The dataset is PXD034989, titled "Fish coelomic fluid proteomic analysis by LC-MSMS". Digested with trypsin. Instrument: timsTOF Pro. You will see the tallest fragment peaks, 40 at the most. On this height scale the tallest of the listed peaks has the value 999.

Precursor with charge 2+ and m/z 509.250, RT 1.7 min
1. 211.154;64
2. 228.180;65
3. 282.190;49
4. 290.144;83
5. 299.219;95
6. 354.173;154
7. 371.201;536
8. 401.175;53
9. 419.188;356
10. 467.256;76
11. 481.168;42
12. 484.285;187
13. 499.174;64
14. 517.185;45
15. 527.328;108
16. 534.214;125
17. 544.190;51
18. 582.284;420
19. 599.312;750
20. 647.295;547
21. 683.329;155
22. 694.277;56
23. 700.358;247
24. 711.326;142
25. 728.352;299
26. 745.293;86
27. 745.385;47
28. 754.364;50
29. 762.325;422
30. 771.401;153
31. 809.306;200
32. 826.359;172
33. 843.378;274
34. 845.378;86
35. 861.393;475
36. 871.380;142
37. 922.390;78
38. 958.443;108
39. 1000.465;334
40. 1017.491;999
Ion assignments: y2 +DR 290.14; y3 +E 419.19; y4 +D 534.21; y5 +L 647.30; y6 +D 762.33; y7 +V 861.39; b3 +RVD 371.20; b4 +L 484.29; b5 +D 599.31; b6 +E 728.35; b7 +D 843.38; y3-H2O 401.18; y4-NH3 517.19; y6-NH3 745.29; b3-NH3 354.17; b4-NH3 467.26; b5-NH3 582.28; b6-NH3 711.33; b7-NH3 826.36; a2 228.18; a6 700.36; parent 1017.49
Suggested sequence: RVDLDEDR [0.99]
Molecular formula: C40H68N14O17 | Calculated mass: 1016.4887 Da | Cleavages seen: 7 of 7 | Precursor neutral mass: 1016.485 Da